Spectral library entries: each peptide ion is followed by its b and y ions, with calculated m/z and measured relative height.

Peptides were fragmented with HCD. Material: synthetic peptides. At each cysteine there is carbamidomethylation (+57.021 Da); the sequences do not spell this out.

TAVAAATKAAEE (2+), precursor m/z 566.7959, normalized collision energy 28
148.060 21 y1+
173.092 100 b2+
272.160 73 b3+
277.103 6 y2+
343.198 28 b4+
348.140 2 y3+
357.711 1 b8++
360.182 1 y7++
393.229 2 b9++
395.701 1 y8++
414.235 17 b5+
419.177 3 y4+
428.748 1 b10++
431.219 2 y9++
480.753 11 y10++
485.272 7 b6+
493.269 1 b11++
547.272 16 y5+
586.320 4 b7+
648.320 33 y6+
719.357 56 y7+
785.452 6 b9+
790.394 78 y8+
856.489 12 b10+
861.431 94 y9+
960.500 24 y10+
985.531 9 b11+
1031.537 1 y11+

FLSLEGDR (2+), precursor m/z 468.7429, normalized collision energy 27
175.119 3 y1+
261.160 18 b2+
290.146 1 y2+
295.151 1 y5++
338.667 1 y6++
347.167 8 y3+
348.192 4 b3+
395.209 1 y7++
476.210 12 y4+
589.294 11 y5+
676.326 100 y6+
789.410 8 y7+

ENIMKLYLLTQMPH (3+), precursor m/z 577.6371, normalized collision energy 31
156.077 33 y1+
244.093 19 b2+
253.130 100 y2+
307.142 4 y5++
357.177 5 b3+
384.170 21 y3+
512.229 12 y4+
613.276 54 y5+
726.360 25 y6+
729.396 5 b6+
839.444 10 y7+
892.460 17 b7+
1005.544 5 b8+

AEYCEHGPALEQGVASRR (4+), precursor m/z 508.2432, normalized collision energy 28
175.119 1 y1+
201.087 10 b2+
245.148 1 y4++
323.193 1 y6++
339.193 1 y9+++
364.150 1 b3+
387.222 3 y7++
395.223 1 y11+++
418.252 1 y3+
451.744 2 y8++
459.916 4 y13+++
489.289 1 y4+
502.931 2 y14+++
543.804 2 y10++
556.274 17 y15+++
592.331 6 y11++
610.629 100 y16+++
620.841 16 y12++
645.379 1 y6+
653.643 15 y17+++
689.371 9 y13++
753.892 7 y14++
833.908 2 y15++

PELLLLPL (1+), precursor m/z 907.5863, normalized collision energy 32
227.103 49 b2+
229.155 16 y2+
340.187 100 b3+
342.239 6 y3+
453.271 79 b4+
566.355 51 b5+
679.439 8 b6+
776.492 6 b7+

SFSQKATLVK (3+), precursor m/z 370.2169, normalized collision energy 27
147.113 60 y1+
235.108 24 b2+
246.181 21 y2+
330.226 4 y6++
359.265 9 y3+
394.255 2 y7++
437.771 100 y8++
460.313 16 y4+
481.769 3 b9++
511.306 21 y9++
531.350 39 y5+
649.330 1 b6+
659.445 55 y6+
750.378 3 b7+
787.504 2 y7+
874.536 2 y8+

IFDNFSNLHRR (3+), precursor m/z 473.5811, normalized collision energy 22
175.119 1 y1+
261.160 9 b2+
376.187 1 b3+
391.723 3 y6++
465.257 4 y7++
522.278 12 y8++
579.792 100 y9++
653.326 92 y10++

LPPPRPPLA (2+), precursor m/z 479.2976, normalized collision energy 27
211.144 23 b2+
308.197 2 b3+
325.703 1 y6++
329.705 1 b6++
374.229 24 y7++
378.232 1 b7++
397.245 1 y4+
422.756 64 y8++
434.774 1 b8++
553.346 1 y5+
561.351 1 b5+
650.398 12 y6+
658.404 1 b6+
747.451 100 y7+
844.504 4 y8+